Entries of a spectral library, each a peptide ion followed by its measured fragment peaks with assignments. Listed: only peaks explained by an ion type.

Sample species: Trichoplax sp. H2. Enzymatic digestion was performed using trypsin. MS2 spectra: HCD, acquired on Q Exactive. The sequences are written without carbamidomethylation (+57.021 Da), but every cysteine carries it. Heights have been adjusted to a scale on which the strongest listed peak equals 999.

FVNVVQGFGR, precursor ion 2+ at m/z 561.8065
84.045/54 "Q-NH3 immonium"
87.056/35 "N immonium"
101.071/28 "Q immonium"
112.087/19 "R-NH3 immonium"
120.081/999 "F immonium"
175.118/89 "y1"
186.123/174 "internal VN-CO"
214.118/118 "internal VN"
219.149/675 "a2"
228.135/20 "internal VQ"
232.140/59 "y2"
247.144/251 "b2"
313.186/76 "internal VNV"
361.186/292 "b3"
362.185/20 "y3-NH3"
373.198/22 "y7-NH3++"
379.207/20 "y3"
432.260/66 "a4"
436.231/128 "y4"
460.254/87 "b4"
547.262/26 "y5-NH3"
564.289/185 "y5"
663.355/378 "y6"
745.397/59 "y7-NH3"
762.423/90 "y7"
859.442/29 "y8-NH3"
876.466/293 "y8"
How sure: confident, 99%

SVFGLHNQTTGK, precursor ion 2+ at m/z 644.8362
110.071/141 "H immonium"
120.081/370 "F immonium"
129.102/404 "y1-H2O"
147.113/160 "y1"
159.112/999 "a2"
187.107/338 "b2"
204.133/136 "y2"
305.180/117 "y3"
391.198/86 "b4"
551.781/487 "y10++"
636.317/75 "prec-NH3++"
785.379/296 "y7"
955.498/251 "y9"
1102.557/259 "y10"
How sure: confident, 99%

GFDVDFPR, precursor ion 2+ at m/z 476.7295
70.066/646 "P immonium"
72.081/482 "V immonium"
88.040/53 "D immonium"
120.081/916 "F immonium"
158.092/62 "y1-NH3"
175.119/353 "y1"
177.102/999 "a2"
205.097/371 "b2"
255.145/67 "y2-NH3"
272.171/55 "y2"
320.123/214 "b3"
419.240/316 "y3"
534.267/96 "y4"
633.339/83 "y5"
748.363/94 "y6"
How sure: confident, 99%